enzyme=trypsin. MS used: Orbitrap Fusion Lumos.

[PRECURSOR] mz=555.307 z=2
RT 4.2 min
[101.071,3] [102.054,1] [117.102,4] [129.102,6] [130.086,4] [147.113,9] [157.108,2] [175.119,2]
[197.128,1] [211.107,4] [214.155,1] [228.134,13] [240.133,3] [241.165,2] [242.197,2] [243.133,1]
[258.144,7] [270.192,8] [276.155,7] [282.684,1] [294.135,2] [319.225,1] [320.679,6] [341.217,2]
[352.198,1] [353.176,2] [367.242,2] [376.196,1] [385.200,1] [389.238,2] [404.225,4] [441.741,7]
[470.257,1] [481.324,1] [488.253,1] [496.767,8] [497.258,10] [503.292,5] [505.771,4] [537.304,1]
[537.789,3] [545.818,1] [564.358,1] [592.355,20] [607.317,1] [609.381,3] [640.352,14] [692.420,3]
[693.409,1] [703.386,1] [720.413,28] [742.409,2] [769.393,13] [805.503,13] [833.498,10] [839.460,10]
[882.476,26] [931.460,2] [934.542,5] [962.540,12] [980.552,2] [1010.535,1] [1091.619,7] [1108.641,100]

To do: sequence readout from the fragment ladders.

With a charge of 2+, the precursor at m/z 555.307 amounts to 1108.599 Da as a neutral molecule.

Beginning at water plus a proton (19.018), read the y ions from the C-terminus:
y1 175.119: +156.101 = R
y3 404.225: +229.106 = a gap (could be Q + T, in either order)
y4 503.292: +99.067 = V
y5 640.352: +137.060 = H
y6 769.393: +129.041 = E
y7 882.476: +113.083 = L/I
y8 1010.535: +128.059 = Q
From: last y ion; to: whole peptide (MH+); difference: 99.07 = V

b series, read from the N-terminus, starting from a proton (1.007):
b2 228.134: +227.127 = a gap (could be A + R, or L/I + N, or Q + V, in either order)
b3 341.217: +113.083 = L/I
b4 470.257: +129.040 = E
b5 607.317: +137.060 = H

Together the steps give VQLEHV[gap 229.106]R, with each open stretch written as its mass. L stands for leucine or isoleucine, which have the same mass.

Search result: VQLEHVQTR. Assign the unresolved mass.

QT weighs 229.106, for the gap of 229.106.
Its calculated mass is 1108.599 Da, and the precursor gives 1108.599.

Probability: 99%
Peak labels: 101.071 [immonium Q] | 102.054 [immonium E] | 157.108 [y1-H2O] | 175.119 [y1] | 211.107 [b2-NH3] | 228.134 [b2] | 320.679 [y5++] | 341.217 [b3] | 376.196 [y6-H2O++] | 385.200 [y6++] | 404.225 [y3] | 441.741 [y7++] | 470.257 [b4] | 496.767 [y8-H2O++] | 497.258 [y8-NH3++] | 503.292 [y4] | 505.771 [y8++] | 607.317 [b5] | 640.352 [y5] | 769.393 [y6] | 882.476 [y7] | 1010.535 [y8]